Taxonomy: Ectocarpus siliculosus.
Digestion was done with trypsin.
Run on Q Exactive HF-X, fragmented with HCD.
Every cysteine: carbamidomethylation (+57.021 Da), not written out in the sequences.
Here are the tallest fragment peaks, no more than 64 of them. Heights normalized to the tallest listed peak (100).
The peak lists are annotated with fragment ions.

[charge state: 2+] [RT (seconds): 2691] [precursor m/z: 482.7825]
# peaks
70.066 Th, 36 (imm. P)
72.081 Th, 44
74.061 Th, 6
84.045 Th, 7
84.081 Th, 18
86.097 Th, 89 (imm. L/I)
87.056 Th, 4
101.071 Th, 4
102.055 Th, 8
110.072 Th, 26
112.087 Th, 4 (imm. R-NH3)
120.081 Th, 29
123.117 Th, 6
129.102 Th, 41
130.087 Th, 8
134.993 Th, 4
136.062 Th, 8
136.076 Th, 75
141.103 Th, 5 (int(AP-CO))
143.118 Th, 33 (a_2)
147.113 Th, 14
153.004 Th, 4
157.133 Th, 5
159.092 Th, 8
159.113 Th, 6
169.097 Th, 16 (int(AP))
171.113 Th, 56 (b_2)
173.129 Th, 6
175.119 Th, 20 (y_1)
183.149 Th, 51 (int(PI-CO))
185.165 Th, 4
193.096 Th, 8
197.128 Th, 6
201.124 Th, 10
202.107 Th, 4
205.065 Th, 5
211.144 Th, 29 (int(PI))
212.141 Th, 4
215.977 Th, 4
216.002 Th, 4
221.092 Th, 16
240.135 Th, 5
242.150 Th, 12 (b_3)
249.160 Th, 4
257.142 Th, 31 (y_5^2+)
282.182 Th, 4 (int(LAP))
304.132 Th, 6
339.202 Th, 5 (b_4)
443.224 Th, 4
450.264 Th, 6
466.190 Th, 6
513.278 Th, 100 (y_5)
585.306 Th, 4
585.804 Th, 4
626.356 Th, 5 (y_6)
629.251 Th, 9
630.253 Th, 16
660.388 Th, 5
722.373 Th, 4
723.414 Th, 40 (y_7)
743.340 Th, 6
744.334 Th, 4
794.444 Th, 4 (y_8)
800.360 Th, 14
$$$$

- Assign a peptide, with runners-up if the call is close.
  1. GLAPIPGSPR (near certain)

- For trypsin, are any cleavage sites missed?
  The peptide contains none.

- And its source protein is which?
  fructose-bisphosphate aldolase (FBA1, D7G0N7), residues 117 to 126.